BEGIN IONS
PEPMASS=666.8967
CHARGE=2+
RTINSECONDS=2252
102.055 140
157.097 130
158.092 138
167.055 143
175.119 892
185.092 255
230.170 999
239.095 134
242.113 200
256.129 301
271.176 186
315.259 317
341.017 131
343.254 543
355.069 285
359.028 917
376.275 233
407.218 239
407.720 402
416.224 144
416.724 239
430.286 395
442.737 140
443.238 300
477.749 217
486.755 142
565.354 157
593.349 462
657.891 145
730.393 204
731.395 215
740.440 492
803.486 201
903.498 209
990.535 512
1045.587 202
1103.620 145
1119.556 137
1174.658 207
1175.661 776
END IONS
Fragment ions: 175.119: y_1, 740.440: y_7, 903.498: y_8, 990.535: y_9, 343.254: b_1, 430.286: b_2, 593.349: b_3, 803.486: b_5, 1045.587: b_8, 158.092: y_1-NH3, 271.176: y_2-NH3, 315.259: a_1, 565.354: a_3, 657.891: precursor-H2O(2+), 230.170: tag ion
Sequences that fit:
* (+229.16)-LSYPLGGQLR	0.99
Precursor mass error: +1.8 ppm; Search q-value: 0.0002; Residues the ladder does not order: P4-L5, G6-Q8

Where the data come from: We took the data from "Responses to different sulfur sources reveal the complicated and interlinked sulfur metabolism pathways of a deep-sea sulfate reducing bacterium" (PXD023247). Species sampled: Oceanidesulfovibrio marinus. Recorded for this sample: run type: fraction series; strain: CS1; material: cells. Enzymatic digestion was performed using trypsin. Acquired on Q Exactive Plus with HCD.